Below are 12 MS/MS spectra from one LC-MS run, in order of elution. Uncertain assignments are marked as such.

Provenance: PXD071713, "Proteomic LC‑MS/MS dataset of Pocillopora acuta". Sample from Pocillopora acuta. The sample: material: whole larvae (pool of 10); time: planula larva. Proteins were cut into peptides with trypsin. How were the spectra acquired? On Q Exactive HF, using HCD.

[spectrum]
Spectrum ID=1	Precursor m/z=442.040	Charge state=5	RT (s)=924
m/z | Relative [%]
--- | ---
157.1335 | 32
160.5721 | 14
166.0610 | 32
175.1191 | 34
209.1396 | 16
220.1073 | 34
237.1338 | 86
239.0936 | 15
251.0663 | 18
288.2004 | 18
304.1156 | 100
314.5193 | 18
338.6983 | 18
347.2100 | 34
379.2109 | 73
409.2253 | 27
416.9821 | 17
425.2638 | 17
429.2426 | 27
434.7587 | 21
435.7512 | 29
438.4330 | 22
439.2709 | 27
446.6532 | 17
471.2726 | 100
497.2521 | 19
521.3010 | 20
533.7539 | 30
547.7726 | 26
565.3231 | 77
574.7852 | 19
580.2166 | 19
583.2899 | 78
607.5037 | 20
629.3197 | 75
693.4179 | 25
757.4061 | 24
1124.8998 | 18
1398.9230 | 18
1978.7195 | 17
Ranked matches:
- VHFKNTHETAVAIKGM[Oxidation]HIR with an M+1 precursor (confidence 99%)
Modified residues: oxidation on M16; Intensity explained: 61%; Bonds covered: 11 of 18; Residues whose order the peaks leave open: V1-H2, F3-E8, G15-M16
Interpreted peaks:
* 175.1191 = y1+
* 209.1396 = a2+
* 237.1338 = b2+
* 288.2004 = y2+
* 314.5193 = y8+++
* 347.2100 = y6-CH4SO++
* 379.2109 = y6++
* 425.2638 = y3+
* 435.7512 = y7++
* 438.4330 = precursor-NH3^5
* 439.2709 = y8-CH4SO++
* 471.2726 = y8++
* 497.2521 = b8++
* 547.7726 = b9++
* 565.3231 = y5-CH4SO+
* 574.7852 = b10-NH3++
* 583.2899 = b10++
* 629.3197 = y5+
* 693.4179 = y6-CH4SO+
* 757.4061 = y6+

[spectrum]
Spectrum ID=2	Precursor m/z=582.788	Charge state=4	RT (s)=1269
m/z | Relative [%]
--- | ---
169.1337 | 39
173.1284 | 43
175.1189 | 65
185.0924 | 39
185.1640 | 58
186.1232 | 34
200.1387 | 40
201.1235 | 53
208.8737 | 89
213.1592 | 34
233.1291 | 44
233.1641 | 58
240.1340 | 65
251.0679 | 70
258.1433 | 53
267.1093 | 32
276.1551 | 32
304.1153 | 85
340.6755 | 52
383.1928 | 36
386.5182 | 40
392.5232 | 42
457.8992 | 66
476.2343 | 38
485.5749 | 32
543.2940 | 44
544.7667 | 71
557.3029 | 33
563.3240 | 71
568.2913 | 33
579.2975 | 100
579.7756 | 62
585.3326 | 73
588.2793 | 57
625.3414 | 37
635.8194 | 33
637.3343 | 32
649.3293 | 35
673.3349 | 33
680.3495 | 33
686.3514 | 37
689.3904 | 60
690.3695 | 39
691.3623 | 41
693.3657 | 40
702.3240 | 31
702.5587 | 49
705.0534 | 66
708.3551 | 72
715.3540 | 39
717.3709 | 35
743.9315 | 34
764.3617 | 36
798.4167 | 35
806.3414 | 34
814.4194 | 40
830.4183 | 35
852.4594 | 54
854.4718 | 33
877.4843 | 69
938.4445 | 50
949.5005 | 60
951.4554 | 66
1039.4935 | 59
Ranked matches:
- TARVDHEAAHSLTTEEGFVEK with an M+1 precursor (confidence 90%)
Modified residues: none; Intensity explained: 24%; Bonds covered: 9 of 20; Residues whose order the peaks leave open: T1-D5, E7-A9, T14-E15, E16-V19, E20-K21
Interpreted peaks:
* 258.1433 = y2-H2O+
* 276.1551 = y2+
* 340.6755 = b6++
* 392.5232 = b11+++
* 476.2343 = b9++
* 543.2940 = b5+
* 544.7667 = b10++
* 588.2793 = b11++
* 635.8194 = b12-H2O++
* 680.3495 = b6+
* 708.3551 = y6+
* 715.3540 = y13-H2O++
* 938.4445 = y8+
* 951.4554 = b9+
* 1039.4935 = y9+

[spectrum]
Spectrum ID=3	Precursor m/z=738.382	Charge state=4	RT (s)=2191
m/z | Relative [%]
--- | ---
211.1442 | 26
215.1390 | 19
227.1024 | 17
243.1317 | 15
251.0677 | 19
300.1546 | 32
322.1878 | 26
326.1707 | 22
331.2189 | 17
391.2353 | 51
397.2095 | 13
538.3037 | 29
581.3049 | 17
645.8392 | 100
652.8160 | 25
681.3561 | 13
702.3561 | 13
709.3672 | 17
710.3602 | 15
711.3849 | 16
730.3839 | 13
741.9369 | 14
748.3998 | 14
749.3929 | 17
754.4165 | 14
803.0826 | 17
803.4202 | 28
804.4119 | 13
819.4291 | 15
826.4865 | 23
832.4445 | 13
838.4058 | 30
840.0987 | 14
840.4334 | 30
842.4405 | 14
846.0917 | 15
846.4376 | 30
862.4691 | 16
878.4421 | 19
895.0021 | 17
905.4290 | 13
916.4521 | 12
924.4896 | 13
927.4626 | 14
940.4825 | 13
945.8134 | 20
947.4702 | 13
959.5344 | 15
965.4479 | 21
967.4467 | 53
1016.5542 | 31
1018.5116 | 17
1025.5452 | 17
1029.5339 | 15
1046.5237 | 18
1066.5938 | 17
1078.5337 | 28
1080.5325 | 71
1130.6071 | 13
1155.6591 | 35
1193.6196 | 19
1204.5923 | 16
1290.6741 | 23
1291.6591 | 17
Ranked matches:
- IGELEM[Oxidation]EVNEHGIVIEALKGVEPDRR with an M+2 precursor (confidence 80%)
- IGELEM[Oxidation]EVN[Deamidated]EHGIVIEALKGVEPDRR with an M+1 precursor (confidence 5%)
Deamidation and a 13C precursor both add about 1 Da.
Interpreted peaks (first sequence):
* 300.1546 = b3+
* 326.1707 = int VEP
* 331.2189 = y2+
* 803.0826 = y21+++
* 803.4202 = y21+++ isotope
* 826.4865 = y15++
* 840.4334 = b15++
* 846.0917 = y22+++
* 895.0021 = y16++
* 945.8134 = y25+++
* 959.5344 = y17++
* 1016.5542 = y18++
* 1080.5325 = b20-H2O++
* 1130.6071 = y20++

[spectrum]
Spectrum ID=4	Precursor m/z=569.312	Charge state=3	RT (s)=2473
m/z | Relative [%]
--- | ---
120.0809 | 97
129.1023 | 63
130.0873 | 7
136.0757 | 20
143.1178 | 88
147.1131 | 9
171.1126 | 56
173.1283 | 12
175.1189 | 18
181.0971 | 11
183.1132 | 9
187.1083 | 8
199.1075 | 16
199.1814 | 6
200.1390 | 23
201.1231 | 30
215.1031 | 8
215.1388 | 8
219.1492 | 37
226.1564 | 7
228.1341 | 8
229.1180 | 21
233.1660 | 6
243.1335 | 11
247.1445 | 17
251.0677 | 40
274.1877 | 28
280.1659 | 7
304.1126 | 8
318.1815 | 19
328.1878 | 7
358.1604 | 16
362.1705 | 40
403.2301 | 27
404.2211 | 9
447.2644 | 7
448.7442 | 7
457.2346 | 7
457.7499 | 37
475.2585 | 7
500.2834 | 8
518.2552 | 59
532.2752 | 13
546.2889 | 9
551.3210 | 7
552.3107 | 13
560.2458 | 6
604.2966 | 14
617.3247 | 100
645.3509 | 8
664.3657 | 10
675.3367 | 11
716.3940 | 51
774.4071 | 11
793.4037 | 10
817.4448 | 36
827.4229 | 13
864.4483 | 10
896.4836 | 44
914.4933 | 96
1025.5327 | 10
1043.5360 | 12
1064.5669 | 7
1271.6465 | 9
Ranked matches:
- NLDGKLSLAEFIEGAK with an M+1 precursor (confidence 80%)
Interpreted peaks:
* 120.0809 = immonium F
* 129.1023 = y1-H2O+
* 130.0873 = y1-NH3+
* 147.1131 = y1+
* 200.1390 = a2+
* 201.1231 = y2-NH3+
* 228.1341 = b2+
* 404.2211 = y4+
* 664.3657 = y6+
* 793.4037 = y7+
* 864.4483 = y8+
* 1064.5669 = y10+

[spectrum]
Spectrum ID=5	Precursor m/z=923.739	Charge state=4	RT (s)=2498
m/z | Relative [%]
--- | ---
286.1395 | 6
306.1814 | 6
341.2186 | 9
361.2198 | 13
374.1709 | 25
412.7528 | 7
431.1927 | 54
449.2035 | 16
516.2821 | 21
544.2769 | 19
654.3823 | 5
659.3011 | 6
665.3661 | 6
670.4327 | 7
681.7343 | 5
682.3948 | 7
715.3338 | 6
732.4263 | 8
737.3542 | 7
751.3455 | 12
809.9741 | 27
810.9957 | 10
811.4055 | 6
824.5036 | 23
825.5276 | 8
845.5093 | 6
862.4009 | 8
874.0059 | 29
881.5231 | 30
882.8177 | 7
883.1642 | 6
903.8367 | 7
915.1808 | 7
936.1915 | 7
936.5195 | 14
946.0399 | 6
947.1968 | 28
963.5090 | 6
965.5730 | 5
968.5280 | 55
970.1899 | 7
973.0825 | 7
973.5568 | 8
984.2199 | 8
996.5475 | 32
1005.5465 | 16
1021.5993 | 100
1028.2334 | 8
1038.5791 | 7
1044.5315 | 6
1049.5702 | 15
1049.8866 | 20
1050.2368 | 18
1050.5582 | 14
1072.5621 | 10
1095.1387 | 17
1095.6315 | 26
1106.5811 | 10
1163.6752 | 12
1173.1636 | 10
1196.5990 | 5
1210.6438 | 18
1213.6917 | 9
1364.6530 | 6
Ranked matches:
- Q[Deamidated]VYGIDQPPHMVHFPVVGAPILTQTPVVNQRPR (confidence 55%)
- QVYGIDQPPHMVHFPVVGAPILTQTPVVNQRPR with an M+1 precursor (confidence 15%)
- QVYGIDQ[Deamidated]PPHMVHFPVVGAPILTQTPVVNQRPR (confidence 15%)
Deamidation and a 13C precursor both add about 1 Da.
Interpreted peaks (first sequence):
* 286.1395 = int GID
* 374.1709 = b3-H2O+
* 431.1927 = b4-H2O+
* 449.2035 = b4+
* 544.2769 = b5-H2O+
* 654.3823 = int PILTQT
* 659.3011 = b6-H2O+
* 809.9741 = y14++
* 845.5093 = y15++
* 874.0059 = y16++
* 965.5730 = y8+
* 973.0825 = y18++
* 1021.5993 = y19++
* 1049.5702 = y9-NH3+
* 1095.1387 = y20++
* 1095.6315 = y20++ isotope
* 1163.6752 = y21++

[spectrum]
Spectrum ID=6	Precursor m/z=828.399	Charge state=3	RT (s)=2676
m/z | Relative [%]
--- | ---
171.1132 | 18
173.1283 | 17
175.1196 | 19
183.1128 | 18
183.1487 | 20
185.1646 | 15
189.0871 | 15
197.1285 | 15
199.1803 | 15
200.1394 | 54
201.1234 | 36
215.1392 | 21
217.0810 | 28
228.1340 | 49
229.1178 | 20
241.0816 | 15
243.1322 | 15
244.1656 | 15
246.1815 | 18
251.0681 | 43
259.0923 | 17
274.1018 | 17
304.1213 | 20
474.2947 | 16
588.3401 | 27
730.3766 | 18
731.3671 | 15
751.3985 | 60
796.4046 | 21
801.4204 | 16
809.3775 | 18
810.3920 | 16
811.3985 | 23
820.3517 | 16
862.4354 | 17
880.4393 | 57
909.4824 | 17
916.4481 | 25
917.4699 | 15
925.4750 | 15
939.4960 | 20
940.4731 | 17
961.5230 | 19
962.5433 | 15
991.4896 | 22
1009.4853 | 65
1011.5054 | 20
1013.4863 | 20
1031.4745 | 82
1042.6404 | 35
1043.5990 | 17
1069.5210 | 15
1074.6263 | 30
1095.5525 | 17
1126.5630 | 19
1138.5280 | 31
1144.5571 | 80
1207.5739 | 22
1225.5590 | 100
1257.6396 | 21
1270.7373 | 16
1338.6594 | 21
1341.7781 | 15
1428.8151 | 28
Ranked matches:
- MKVEELADDLLSEEEYNDLVK with an M+1 precursor (confidence 99%)
Modified residues: none; Intensity explained: 50%; Bonds covered: 13 of 20; Residues whose order the peaks leave open: M1-L6, D18-L19, V20-K21
Interpreted peaks:
* 173.1283 = int LS-CO
* 183.1128 = int LS-H2O
* 189.0871 = int SE-CO
* 201.1234 = int LS
* 215.1392 = int EL-CO
* 217.0810 = int SE
* 229.1178 = int VE
* 241.0816 = int EE-H2O
* 243.1322 = int EL
* 246.1815 = y2+
* 259.0923 = int EE
* 474.2947 = y4+
* 588.3401 = y5+
* 730.3766 = b6+
* 751.3985 = y6+
* 801.4204 = b7+
* 862.4354 = y7-H2O+
* 880.4393 = y7+
* 916.4481 = b8+
* 1009.4853 = y8+
* 1031.4745 = b9+
* 1138.5280 = y9+
* 1144.5571 = b10+
* 1225.5590 = y10+
* 1257.6396 = b11+

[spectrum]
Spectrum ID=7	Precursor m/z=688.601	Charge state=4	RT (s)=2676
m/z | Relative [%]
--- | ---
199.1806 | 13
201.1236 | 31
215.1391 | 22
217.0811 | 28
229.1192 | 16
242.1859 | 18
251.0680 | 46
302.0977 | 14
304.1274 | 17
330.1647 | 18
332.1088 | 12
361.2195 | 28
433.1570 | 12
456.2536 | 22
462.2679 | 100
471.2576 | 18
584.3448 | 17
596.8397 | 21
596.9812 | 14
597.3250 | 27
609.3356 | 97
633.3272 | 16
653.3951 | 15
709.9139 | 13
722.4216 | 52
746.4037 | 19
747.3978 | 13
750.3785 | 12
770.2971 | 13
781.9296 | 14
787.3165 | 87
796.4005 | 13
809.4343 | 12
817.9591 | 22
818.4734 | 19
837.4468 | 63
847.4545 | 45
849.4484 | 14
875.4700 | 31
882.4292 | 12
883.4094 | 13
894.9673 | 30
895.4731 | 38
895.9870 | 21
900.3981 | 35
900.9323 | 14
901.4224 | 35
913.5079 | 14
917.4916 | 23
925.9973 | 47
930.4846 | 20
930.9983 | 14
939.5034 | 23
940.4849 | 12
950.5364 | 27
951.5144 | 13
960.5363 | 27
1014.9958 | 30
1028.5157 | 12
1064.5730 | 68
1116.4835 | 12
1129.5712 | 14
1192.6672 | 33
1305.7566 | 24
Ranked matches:
- ADDNKDGAITDSEILKNIDLFTSVR with an M+1 precursor (confidence 99%)
Modified residues: none; Intensity explained: 62%; Bonds covered: 15 of 24; Residues whose order the peaks leave open: A1-D3, N4-A8, S12-E13, S23-R25
Interpreted peaks:
* 201.1236 = int ID-CO
* 215.1391 = int IT
* 217.0811 = int TD
* 229.1192 = int ID
* 242.1859 = int LK
* 302.0977 = b3+
* 330.1647 = int ITD
* 332.1088 = int DSE
* 361.2195 = y3+
* 433.1570 = int TDSE
* 462.2679 = y4+
* 471.2576 = int KNID
* 596.8397 = y10++
* 609.3356 = y5+
* 709.9139 = y12++
* 722.4216 = y6+
* 770.2971 = b8-NH3+
* 787.3165 = b8+
* 809.4343 = y14-NH3++
* 817.9591 = y14++
* 837.4468 = y7+
* 875.4700 = y15++
* 900.3981 = b9+
* 900.9323 = b17++
* 917.4916 = y16-NH3++
* 925.9973 = y16++
* 950.5364 = y8+
* 1014.9958 = b19++
* 1064.5730 = y9+
* 1116.4835 = b11+
* 1192.6672 = y10+
* 1305.7566 = y11+

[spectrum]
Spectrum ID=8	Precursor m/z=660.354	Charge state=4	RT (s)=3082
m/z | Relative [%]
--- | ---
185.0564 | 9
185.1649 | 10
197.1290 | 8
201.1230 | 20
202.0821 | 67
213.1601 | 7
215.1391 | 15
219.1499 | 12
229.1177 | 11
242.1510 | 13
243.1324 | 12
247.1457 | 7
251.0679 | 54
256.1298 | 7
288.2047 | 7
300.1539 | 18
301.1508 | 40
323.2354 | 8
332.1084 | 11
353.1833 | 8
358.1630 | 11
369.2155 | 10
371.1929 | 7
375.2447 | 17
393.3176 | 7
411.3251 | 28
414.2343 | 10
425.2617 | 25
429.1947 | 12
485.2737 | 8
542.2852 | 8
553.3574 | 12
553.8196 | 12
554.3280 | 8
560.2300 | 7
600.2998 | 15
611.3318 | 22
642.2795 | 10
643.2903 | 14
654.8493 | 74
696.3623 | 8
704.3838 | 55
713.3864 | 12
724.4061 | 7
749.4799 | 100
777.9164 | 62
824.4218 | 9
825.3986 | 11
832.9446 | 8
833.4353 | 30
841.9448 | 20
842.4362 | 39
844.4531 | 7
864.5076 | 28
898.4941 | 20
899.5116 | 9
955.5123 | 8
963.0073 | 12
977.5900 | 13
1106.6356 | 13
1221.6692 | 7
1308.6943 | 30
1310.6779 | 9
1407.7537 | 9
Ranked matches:
- SNVLADIELQFVSDELDPVKHLR with an M+1 precursor (confidence 99%)
Modified residues: none; Intensity explained: 83%; Bonds covered: 19 of 22; Residues whose order the peaks leave open: S1-N2, P18-V19, L22-R23
Interpreted peaks:
* 185.0564 = b2-NH3+
* 185.1649 = int VL-CO
* 197.1290 = int PV
* 201.1230 = int DI-CO
* 202.0821 = b2+
* 213.1601 = int VL
* 215.1391 = int IE-CO
* 219.1499 = int FV-CO
* 229.1177 = int DI
* 242.1510 = int LQ
* 243.1324 = int IE
* 247.1457 = int FV
* 288.2047 = y2+
* 300.1539 = int LAD
* 301.1508 = b3+
* 332.1084 = int SDE
* 353.1833 = int ELQ-H2O
* 358.1630 = int DIE
* 371.1929 = int ELQ
* 375.2447 = y6++
* 414.2343 = b4+
* 425.2617 = y3+
* 485.2737 = b5+
* 553.3574 = y4+
* 553.8196 = y9++
* 600.2998 = b6+
* 611.3318 = y10++
* 654.8493 = y11++
* 696.3623 = b7-NH3+
* 704.3838 = y12++
* 713.3864 = b7+
* 749.4799 = y6+
* 777.9164 = y13++
* 824.4218 = b8-H2O+
* 825.3986 = b8-NH3+
* 832.9446 = y14-H2O++
* 833.4353 = y14-NH3++
* 841.9448 = y14++
* 842.4362 = b8+
* 864.5076 = y7+
* 898.4941 = y15++
* 955.5123 = b9+
* 963.0073 = y16++
* 977.5900 = y8+
* 1106.6356 = y9+
* 1221.6692 = y10+
* 1308.6943 = y11+
* 1407.7537 = y12+

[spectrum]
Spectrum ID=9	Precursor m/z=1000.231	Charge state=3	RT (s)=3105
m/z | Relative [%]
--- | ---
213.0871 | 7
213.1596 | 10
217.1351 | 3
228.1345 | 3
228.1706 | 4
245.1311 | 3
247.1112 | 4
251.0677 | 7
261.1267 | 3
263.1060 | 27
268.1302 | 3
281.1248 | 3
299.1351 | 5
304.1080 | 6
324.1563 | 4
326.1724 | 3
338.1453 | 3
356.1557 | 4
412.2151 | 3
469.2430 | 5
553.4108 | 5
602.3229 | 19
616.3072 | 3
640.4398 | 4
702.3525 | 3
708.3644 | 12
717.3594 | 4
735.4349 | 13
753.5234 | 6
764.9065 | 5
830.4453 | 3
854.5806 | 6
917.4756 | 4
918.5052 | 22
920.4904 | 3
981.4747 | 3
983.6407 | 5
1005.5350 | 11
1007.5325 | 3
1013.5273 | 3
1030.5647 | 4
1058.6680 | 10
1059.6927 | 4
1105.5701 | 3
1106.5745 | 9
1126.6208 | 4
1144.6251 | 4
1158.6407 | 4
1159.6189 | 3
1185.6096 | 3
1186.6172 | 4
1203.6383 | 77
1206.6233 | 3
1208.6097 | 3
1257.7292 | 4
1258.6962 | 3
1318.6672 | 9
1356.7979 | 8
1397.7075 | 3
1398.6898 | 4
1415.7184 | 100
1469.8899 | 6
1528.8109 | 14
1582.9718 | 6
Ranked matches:
- VIVKLSLTFGPSNILPDPTSPLQEYLR with an M+1 precursor (confidence 99%)
Modified residues: none; Intensity explained: 74%; Bonds covered: 15 of 26; Residues whose order the peaks leave open: V1-I2, V3-L5, F9-G10, P11-N13, P21-L22, Q23-R27
Interpreted peaks:
* 213.0871 = int PD
* 213.1596 = b2+
* 228.1345 = int NI
* 228.1706 = int VK
* 281.1248 = int PSN-H2O
* 299.1351 = int PSN
* 326.1724 = int LPD
* 356.1557 = int GPSN
* 553.4108 = b5+
* 602.3229 = y10++
* 640.4398 = b6+
* 708.3644 = y5+
* 735.4349 = b14++
* 753.5234 = b7+
* 764.9065 = y13++
* 854.5806 = b8+
* 918.5052 = y7+
* 983.6407 = b9-H2O+
* 1005.5350 = y8+
* 1058.6680 = b10+
* 1106.5745 = y9+
* 1185.6096 = y10-H2O+
* 1186.6172 = y10-NH3+
* 1203.6383 = y10+
* 1318.6672 = y11+
* 1356.7979 = b13+
* 1397.7075 = y12-H2O+
* 1398.6898 = y12-NH3+
* 1415.7184 = y12+
* 1469.8899 = b14+
* 1528.8109 = y13+
* 1582.9718 = b15+

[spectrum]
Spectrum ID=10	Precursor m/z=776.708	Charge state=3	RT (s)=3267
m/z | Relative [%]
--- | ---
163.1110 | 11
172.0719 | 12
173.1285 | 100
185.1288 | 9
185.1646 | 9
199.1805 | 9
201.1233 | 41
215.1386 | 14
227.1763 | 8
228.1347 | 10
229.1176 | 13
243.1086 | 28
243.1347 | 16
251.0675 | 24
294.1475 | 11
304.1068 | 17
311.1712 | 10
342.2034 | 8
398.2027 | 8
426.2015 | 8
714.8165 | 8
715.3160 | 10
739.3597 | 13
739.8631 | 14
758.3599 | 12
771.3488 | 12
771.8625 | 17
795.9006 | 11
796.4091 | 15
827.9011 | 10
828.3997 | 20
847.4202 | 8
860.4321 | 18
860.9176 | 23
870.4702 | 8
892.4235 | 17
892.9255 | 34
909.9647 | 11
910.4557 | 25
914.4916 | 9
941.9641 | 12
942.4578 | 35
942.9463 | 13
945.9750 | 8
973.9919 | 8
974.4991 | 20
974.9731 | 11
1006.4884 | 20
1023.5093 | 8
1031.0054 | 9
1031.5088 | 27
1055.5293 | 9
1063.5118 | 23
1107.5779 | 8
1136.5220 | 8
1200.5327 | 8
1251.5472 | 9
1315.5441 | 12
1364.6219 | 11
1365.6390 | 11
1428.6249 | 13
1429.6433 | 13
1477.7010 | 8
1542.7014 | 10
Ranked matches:
- SLN[+0.9840]GAVELLLGCFREEDGQM[+15.9949]K with an M+2 precursor (confidence 90%)
Interpreted peaks:
* 173.1285 = a2+
* 201.1233 = b2+
* 228.1347 = int GAV
* 294.1475 = y2+
* 342.2034 = int VEL
* 426.2015 = b5-H2O+
* 714.8165 = y12++
* 715.3160 = y12++ isotope
* 795.9006 = y14-CH4SO++
* 796.4091 = y14-CH4SO++ isotope
* 827.9011 = y14++
* 828.3997 = y14++ isotope
* 892.4235 = y15++
* 892.9255 = y15++ isotope
* 941.9641 = y16++
* 942.4578 = y16++ isotope
* 1251.5472 = y11-CH4SO+
* 1315.5441 = y11+
* 1364.6219 = y12-CH4SO+
* 1428.6249 = y12+

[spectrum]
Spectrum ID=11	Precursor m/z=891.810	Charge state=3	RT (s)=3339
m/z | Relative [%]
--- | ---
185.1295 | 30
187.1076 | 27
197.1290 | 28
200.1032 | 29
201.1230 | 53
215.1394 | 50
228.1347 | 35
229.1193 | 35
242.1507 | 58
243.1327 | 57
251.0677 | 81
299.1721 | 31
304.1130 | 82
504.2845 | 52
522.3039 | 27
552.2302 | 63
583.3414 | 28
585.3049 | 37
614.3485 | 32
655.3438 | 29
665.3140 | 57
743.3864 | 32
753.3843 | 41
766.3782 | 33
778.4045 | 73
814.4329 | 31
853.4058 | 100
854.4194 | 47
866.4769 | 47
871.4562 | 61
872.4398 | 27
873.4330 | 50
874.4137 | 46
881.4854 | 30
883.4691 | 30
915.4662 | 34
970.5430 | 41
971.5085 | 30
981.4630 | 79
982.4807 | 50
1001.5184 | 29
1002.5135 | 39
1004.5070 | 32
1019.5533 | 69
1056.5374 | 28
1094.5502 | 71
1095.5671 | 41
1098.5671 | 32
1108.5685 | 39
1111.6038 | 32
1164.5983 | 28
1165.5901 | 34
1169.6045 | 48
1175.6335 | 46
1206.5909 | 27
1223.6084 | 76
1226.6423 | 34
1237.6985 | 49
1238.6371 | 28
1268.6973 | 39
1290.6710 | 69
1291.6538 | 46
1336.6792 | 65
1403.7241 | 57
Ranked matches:
- VAALLDVAQLQDVIEIQSEDTFVR with an M+1 precursor (confidence 85%)
Modified residues: none; Intensity explained: 22%; Bonds covered: 10 of 23; Residues whose order the peaks leave open: V1-A3, L4-D6, V7-D12, E19-D20, T21-R24
Interpreted peaks:
* 242.1507 = b3+
* 299.1721 = int VAQ
* 522.3039 = y4+
* 583.3414 = b6+
* 766.3782 = y6+
* 853.4058 = y7+
* 981.4630 = y8+
* 1094.5502 = y9+
* 1223.6084 = y10+
* 1237.6985 = b12+
* 1336.6792 = y11+

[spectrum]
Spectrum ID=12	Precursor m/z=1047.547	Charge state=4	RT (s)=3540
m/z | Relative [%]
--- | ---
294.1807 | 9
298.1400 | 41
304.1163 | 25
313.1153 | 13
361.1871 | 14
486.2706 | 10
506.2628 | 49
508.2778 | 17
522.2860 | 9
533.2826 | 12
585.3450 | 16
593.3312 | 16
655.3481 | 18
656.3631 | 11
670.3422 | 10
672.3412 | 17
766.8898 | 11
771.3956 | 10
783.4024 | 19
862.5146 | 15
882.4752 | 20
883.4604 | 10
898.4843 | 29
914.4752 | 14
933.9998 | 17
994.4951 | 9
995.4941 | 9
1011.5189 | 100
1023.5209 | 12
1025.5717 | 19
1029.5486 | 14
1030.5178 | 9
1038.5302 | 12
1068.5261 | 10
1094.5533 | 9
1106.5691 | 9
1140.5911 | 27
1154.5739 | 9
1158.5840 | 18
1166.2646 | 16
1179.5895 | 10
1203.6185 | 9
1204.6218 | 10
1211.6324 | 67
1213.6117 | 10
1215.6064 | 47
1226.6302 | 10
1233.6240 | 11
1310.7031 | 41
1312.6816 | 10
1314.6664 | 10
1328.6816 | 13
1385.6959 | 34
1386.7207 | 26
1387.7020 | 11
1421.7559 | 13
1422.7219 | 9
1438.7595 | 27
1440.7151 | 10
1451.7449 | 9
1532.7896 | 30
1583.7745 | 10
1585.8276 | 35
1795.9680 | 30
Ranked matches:
- FVNESILCLQEGILRNPVDGDIGAVFGLGFPPFHGGPFR with an M+2 precursor (confidence 85%)
Interpreted peaks:
* 361.1871 = b3+
* 506.2628 = y9++
* 533.2826 = y5+
* 670.3422 = y6+
* 672.3412 = b6-H2O+
* 766.8898 = y14++
* 914.4752 = y8+
* 994.4951 = y19++
* 1011.5189 = y9+
* 1158.5840 = y10+
* 1203.6185 = y34+++
* 1204.6218 = b22-H2O++
* 1213.6117 = b22++
* 1215.6064 = y11+
* 1226.6302 = y24-H2O++
* 1233.6240 = b23-NH3++
* 1328.6816 = y12+
* 1385.6959 = y13+
* 1532.7896 = y14+
* 1795.9680 = y34-H2O++